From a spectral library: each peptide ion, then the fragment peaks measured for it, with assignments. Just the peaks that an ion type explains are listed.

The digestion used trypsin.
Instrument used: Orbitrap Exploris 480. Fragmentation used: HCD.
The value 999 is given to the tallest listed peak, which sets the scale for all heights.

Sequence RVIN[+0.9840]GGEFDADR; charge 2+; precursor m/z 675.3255
120.081 57 Imm-F
157.109 107 y1-H2O
158.093 113 y1-NH3
175.119 945 y1
239.150 73 b2-NH3
256.177 67 b2
273.119 78 y2-NH3
341.266 137 a3
352.235 39 b3-NH3
361.183 501 y3
369.260 212 b3
467.262 154 b4-NH3
484.288 952 b4
623.274 88 y5
666.324 76 p-H2O++
666.814 361 p-NH3++
727.373 118 b7
866.364 999 y8
874.445 46 b8
963.378 52 y9-H2O
964.372 55 y9-NH3
972.441 58 b9-NH3
981.390 299 y9
989.469 447 b9
1060.506 54 b10
1094.475 83 y10
1158.502 41 b11-NH3
1175.532 250 b11
1193.549 104 y11
Confidence in the match: almost certain, 99%

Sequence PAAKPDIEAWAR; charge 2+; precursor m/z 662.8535
141.102 106 a2
157.109 11 y1-H2O
158.092 34 y1-NH3
169.097 259 b2
175.119 131 y1
200.139 207 internal AK
213.088 12 internal PD
215.140 15 internal IE-CO
240.134 257 b3
243.134 15 internal IE
271.175 33 internal AAK
368.230 77 b4
432.238 14 y3
458.202 24 internal EAWA
479.242 43 y8++
503.274 51 y4
534.288 15 y9-H2O++
543.292 57 y9++
578.812 19 y10++
614.326 33 y11++
632.313 33 y5
653.848 19 p-H2O++
745.399 126 y6
860.425 42 y7
940.458 11 y8-NH3
957.478 999 y8
1085.571 53 y9
1156.609 63 y10
1227.659 34 y11
Confidence in the match: almost certain, 99%